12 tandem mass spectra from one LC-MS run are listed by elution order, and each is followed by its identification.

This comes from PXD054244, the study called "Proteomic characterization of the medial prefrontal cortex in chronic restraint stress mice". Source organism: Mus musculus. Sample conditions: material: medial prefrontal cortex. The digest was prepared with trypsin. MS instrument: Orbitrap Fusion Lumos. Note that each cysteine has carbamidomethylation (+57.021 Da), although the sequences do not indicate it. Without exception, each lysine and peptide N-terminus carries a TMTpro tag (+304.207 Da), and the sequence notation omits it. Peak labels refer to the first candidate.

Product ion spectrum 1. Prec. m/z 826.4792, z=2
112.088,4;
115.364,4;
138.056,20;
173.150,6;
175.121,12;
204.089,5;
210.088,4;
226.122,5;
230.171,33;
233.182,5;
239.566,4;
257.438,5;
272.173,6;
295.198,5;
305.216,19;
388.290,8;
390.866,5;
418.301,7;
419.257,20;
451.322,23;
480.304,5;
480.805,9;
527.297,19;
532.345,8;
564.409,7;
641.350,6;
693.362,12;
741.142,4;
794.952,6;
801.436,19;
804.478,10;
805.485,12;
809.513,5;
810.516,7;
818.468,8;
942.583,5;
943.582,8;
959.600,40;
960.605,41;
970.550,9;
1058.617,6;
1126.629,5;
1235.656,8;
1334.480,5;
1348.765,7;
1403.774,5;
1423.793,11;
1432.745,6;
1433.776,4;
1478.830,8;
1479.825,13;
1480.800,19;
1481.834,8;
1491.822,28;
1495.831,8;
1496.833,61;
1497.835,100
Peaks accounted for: Imm-R-17 (112.088); y1 (175.121); y2 (272.173); whole tag (305.216); b1 (418.301); y6^2 (480.304); y5 (527.297); b3 (693.362); y6-17 (942.583); y6 (959.600); y6 13C (960.605)
Top candidate: LCDKPASPR (confidence 0.90)

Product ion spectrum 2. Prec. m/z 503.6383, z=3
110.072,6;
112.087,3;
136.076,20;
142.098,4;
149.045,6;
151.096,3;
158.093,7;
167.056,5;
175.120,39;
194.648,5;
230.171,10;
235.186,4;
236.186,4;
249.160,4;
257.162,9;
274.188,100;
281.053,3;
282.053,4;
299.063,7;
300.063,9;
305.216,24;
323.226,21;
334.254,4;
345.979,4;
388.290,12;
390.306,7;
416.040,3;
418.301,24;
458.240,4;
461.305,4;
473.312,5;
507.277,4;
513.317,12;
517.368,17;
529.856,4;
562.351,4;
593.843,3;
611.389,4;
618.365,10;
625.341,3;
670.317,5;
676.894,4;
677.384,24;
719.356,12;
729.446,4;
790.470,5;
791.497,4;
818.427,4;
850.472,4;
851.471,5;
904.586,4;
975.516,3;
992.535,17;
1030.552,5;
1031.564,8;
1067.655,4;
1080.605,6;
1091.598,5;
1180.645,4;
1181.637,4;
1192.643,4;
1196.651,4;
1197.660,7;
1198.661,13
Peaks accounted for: Imm-R-17 (112.087); y1-17 (158.093); y1 (175.120); y2-17 (257.162); y2 (274.188); whole tag (305.216); a1 (390.306); b1 (418.301); b3 (562.351); b9^2 (618.365); y6 (729.446); y10 (1091.598)
Top candidate: LSGFADALRVR (confidence 0.95)

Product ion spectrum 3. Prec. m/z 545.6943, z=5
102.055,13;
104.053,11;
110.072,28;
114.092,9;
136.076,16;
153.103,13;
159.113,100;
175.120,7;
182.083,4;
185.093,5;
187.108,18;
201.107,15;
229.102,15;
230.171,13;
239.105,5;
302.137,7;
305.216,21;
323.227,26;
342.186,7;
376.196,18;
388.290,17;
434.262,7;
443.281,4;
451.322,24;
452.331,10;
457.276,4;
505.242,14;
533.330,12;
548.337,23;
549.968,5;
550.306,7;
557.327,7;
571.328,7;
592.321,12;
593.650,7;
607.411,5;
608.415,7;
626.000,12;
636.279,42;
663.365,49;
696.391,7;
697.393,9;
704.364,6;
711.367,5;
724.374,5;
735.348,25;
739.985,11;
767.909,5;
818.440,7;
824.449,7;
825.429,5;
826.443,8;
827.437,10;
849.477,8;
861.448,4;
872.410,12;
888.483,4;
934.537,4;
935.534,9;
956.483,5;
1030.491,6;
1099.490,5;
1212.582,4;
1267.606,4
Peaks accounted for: Imm-E (102.055); Imm-M (104.053); Imm-H (110.072); y1 (175.120); whole tag (305.216); int PML (342.186); y4 (376.196); y5 (505.242); y6 (636.279); int DKD (663.365); y7 (735.348); y8 (872.410); y10 (1030.491); y11-18 (1099.490); y12-18 (1212.582)
Top candidate: SVDKDPMLLSGTHVMEGSGR (confidence 0.90)

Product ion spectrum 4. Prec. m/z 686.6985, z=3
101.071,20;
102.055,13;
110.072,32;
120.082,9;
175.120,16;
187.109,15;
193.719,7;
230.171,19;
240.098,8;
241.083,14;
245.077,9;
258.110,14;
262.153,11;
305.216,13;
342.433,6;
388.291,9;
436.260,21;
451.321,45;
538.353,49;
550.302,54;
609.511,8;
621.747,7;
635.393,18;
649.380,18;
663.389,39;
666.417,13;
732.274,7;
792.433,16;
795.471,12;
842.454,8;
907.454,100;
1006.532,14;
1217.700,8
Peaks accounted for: Imm-Q (101.071); Imm-E (102.055); int QE-18 (240.098); int ED (245.077); int QE (258.110); whole tag (305.216); b1 (436.260); y1 (451.321); y2 (538.353); b2 (550.302); a3 (635.393); y3-17 (649.380); b3 (663.389); y3 (666.417); b4 (792.433); y4 (795.471); b5 (907.454); b6 (1006.532)
Top candidate: MNIEDVQEEQSK (confidence 0.99)

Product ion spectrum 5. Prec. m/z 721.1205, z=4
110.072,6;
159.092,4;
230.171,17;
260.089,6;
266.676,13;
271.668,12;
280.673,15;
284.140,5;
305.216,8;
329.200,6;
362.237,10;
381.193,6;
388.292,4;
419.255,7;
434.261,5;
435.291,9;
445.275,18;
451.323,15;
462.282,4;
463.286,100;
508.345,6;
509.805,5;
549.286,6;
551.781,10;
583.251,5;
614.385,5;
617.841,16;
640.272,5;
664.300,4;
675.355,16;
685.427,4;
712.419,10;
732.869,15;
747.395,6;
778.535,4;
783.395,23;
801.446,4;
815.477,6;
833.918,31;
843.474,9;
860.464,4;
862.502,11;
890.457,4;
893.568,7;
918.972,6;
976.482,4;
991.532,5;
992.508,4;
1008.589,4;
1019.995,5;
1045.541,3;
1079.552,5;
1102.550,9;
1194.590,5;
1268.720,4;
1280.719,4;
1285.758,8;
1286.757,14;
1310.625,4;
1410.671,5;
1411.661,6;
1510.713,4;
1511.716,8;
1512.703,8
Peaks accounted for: Imm-W (159.092); int SDG (260.089); int PW (284.140); whole tag (305.216); b1 (362.237); int PPW (381.193); a2 (435.291); b2-18 (445.275); y1 (451.323); b2 (463.286); y2 (508.345); y6^2 (509.805); int PPWSD (583.251); y8^2 (617.841); int PPWSDG (640.272); y9^2 (675.355); y10^2 (732.869); y11^2 (783.395); a5 (815.477); y12^2 (833.918); b5 (843.474); y5 (862.502); y13^2 (890.457); y14^2 (918.972); y15^2 (976.482); y16^2 (1019.995); b7 (1045.541); b8 (1102.550)
Top candidate: GTPPWSDGLTTDDSERPQEGK (confidence 0.99)

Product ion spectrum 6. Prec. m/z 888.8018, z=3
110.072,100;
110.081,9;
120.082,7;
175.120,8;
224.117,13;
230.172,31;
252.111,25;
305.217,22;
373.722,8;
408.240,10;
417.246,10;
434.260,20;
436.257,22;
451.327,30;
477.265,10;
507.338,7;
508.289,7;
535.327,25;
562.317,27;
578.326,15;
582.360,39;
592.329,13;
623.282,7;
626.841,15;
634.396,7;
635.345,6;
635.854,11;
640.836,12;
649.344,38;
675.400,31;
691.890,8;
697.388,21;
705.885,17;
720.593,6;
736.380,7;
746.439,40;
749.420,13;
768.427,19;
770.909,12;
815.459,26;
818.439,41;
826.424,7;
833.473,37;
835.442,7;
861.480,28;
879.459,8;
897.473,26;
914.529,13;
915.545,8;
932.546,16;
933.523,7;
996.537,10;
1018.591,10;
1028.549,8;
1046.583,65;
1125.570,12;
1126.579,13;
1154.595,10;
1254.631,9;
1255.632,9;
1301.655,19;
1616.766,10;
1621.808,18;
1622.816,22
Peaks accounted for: Imm-H (110.072); int NH-28 (224.117); int NH (252.111); whole tag (305.217); b1 (434.260); y1 (451.327); b2 (562.317); y2 (582.360); b8^2 (592.329); b9-17^2 (640.836); b9^2 (649.344); b3 (675.400); y3 (697.388); b10^2 (705.885); b4 (746.439); y4 (768.427); b5-18 (815.459); b12-17^2 (826.424); b5 (833.473); y5-18 (879.459); y5 (897.473); b6-18 (914.529); b6 (932.546); y6 (996.537); a7 (1018.591); b7-18 (1028.549); b7 (1046.583); y7 (1125.570); y7 13C (1126.579); y8 (1254.631); y8 13C (1255.632)
Top candidate: EQLASVNHNIEEVEADMK (confidence 0.99)

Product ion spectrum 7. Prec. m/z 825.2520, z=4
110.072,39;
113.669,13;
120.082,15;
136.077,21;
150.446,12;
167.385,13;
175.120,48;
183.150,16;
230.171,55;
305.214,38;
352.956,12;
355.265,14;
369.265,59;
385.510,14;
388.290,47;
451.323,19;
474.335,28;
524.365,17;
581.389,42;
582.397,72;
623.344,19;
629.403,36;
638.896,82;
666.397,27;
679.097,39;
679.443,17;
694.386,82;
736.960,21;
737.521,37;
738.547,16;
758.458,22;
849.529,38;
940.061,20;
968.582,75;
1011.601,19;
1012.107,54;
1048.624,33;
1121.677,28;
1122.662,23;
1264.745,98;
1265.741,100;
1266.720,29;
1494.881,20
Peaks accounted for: y1 (175.120); whole tag (305.214); b1^2 (369.265); b3^2 (474.335); b5^2 (581.389); y5 (629.403); b6^2 (638.896); b8^2 (736.960); b1 (737.521); y8 (968.582); y15^2 (1011.601); y11 (1264.745); y11 13C (1265.741)
Top candidate: KPLVDDPVEKPAQPIEVLLER (confidence 0.90)

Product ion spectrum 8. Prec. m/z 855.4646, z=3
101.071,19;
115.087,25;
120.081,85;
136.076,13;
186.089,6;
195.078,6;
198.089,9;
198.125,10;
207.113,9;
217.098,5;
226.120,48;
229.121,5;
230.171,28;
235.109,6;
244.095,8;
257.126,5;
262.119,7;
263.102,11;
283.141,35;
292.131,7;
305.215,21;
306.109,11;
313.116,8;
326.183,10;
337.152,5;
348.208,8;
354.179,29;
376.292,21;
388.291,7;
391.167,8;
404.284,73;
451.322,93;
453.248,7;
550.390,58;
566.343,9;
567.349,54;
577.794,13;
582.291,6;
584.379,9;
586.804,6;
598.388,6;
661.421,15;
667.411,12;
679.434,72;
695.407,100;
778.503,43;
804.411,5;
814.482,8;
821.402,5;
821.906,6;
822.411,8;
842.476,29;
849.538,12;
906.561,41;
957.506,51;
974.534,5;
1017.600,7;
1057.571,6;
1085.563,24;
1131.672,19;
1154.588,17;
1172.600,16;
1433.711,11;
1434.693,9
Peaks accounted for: Imm-Q (101.071); Imm-F (120.081); Imm-Y (136.076); int QG (186.089); int PQ-28 (198.125); int SF-28 (207.113); int SF-18 (217.098); int PQ (226.120); int VE (229.121); int SF (235.109); int DQ (244.095); int QGA (257.126); int FN (262.119); int FD (263.102); int PQG (283.141); int YQ (292.131); whole tag (305.215); int PQGA (354.179); a1 (376.292); b1 (404.284); y1 (451.322); int PQGAV (453.248); y2 (550.390); y8^2 (566.343); b2 (567.349); int PQGAVE (582.291); y3-18 (661.421); a3 (667.411); y3 (679.434); b3 (695.407); y4 (778.503); a4 (814.482); b4 (842.476); y5 (849.538); y6 (906.561); b5 (957.506); y7-17 (1017.600); a6 (1057.571); b6 (1085.563); y8 (1131.672); b7-18 (1154.588); b7 (1172.600); b9 (1433.711)
Top candidate: VYQFDQSFNPQGAVEVK (confidence 0.99)

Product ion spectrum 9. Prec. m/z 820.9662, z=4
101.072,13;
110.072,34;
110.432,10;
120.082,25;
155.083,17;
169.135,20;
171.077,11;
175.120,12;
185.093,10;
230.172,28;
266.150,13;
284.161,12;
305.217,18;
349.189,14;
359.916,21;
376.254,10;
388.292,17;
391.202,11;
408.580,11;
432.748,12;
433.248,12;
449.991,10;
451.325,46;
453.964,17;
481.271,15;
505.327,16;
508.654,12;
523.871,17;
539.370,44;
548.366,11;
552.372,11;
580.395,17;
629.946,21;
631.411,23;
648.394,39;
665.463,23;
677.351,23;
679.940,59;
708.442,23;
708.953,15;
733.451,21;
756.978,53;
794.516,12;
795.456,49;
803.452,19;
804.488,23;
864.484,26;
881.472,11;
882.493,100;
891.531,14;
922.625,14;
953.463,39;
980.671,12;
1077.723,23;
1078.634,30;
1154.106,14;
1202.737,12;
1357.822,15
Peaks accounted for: Imm-F (120.082); int PG (155.083); int SP (185.093); int SPV-18 (266.150); int SPV (284.161); whole tag (305.217); int PGPP (349.189); y4^3 (359.916); y1 (451.325); y4^2 (539.370); y6^2 (631.411); b3 (648.394); y7^2 (679.940); y8^2 (708.442); y9^2 (756.978); b4 (795.456); b5-18 (864.484); b5 (882.493); y3 (980.671); y4 (1077.723)
Top candidate: ETLFSPVSTEEMLPGPPSPPKK (confidence 0.90)

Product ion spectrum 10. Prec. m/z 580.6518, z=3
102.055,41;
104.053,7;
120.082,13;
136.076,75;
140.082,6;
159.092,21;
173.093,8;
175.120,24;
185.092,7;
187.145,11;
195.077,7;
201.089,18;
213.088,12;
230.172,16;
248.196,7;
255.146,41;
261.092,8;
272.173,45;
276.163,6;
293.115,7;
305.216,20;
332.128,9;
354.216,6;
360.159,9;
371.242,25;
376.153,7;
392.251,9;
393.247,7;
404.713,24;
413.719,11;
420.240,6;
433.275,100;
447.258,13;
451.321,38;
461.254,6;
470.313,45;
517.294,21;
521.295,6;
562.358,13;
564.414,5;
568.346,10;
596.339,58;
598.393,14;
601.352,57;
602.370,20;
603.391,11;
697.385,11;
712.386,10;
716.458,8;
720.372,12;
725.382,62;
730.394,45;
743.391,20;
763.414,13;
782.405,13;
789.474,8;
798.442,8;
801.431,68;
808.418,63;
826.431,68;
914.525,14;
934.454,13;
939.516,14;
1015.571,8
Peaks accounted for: Imm-E (102.055); Imm-M (104.053); Imm-Y (136.076); int AE-28 (173.093); y1 (175.120); int AE (201.089); y2-17 (255.146); int EM (261.092); y2 (272.173); int YE (293.115); whole tag (305.216); int AEM (332.128); y3-17 (354.216); int EMV (360.159); y3 (371.242); b1 (433.275); y4 (470.313); a2 (568.346); b2 (596.339); y5 (601.352); a3 (697.385); y6-18 (712.386); b3 (725.382); y6 (730.394); y7 (801.431); b4-18 (808.418); b4 (826.431); y8 (914.525); b5 (939.516); y9 (1015.571)
Top candidate: QYETLAEMVVPR (confidence 0.99)

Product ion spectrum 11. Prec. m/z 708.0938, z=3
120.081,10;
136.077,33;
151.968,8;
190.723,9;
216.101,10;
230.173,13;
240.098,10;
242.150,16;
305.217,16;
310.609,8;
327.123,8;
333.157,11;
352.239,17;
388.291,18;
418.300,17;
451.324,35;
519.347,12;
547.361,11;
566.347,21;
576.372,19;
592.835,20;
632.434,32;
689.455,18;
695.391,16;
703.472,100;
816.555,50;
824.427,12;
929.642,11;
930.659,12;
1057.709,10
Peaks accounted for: int LQ (242.150); whole tag (305.217); b1 (418.300); y1 (451.324); b2 (519.347); y2 (566.347); b3 (632.434); y3 (695.391); b4 (703.472); b5 (816.555); y4 (824.427); b6 (929.642); b7 (1057.709)
Top candidate: ITIAILQLQEEDK (confidence 0.99)

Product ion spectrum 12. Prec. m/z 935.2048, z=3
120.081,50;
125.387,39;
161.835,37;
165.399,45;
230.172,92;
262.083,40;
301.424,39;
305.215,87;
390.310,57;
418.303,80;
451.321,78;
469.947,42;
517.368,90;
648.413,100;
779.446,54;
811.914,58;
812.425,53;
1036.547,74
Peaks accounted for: whole tag (305.215); a1 (390.310); b1 (418.303); y1 (451.321); b2 (517.368); b3 (648.413); b4 (779.446); b6 (1036.547)
Top candidate: LVMMEQIAQSLKDEQK (confidence 0.90)